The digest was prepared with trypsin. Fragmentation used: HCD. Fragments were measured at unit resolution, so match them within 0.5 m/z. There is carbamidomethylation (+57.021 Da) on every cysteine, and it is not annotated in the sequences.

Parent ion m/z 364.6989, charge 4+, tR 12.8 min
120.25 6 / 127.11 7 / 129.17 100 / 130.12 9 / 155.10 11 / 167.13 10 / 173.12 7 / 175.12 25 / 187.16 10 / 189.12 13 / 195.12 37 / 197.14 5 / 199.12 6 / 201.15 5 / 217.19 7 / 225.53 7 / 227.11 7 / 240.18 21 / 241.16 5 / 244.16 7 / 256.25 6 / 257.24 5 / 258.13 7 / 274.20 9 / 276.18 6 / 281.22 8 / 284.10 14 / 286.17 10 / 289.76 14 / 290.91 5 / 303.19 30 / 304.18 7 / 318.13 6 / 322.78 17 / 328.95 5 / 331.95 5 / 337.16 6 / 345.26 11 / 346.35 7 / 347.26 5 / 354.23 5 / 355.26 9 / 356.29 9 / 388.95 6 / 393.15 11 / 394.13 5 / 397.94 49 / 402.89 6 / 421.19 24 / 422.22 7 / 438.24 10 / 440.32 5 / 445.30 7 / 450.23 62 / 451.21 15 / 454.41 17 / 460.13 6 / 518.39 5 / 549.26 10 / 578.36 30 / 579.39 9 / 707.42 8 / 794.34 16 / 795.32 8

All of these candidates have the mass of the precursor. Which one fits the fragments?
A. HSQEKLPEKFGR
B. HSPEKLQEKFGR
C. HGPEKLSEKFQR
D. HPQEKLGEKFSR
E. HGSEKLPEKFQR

HGPEKLSEKFQR, candidate C. Matched b and y ions by option: 5 for A, 8 for B, 19 for C, 3 for D and 12 for E.

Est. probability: 0.99
Annotation: a2 at 167.13; y1 at 175.12; b2 at 195.12; b3-H2O at 274.20; y2-NH3 at 286.17; y4++ at 289.76; y2 at 303.19; b6-H2O++ at 322.78; y5++ at 354.23; a4 at 393.15; y6++ at 397.94; b4 at 421.19; b4 isotope at 422.22; y3 at 450.23; y3 isotope at 451.21; y7++ at 454.41; y8++ at 518.39; b5 at 549.26; y4 at 578.36; y4 isotope at 579.39; y5 at 707.42; y6 at 794.34; y6 isotope at 795.32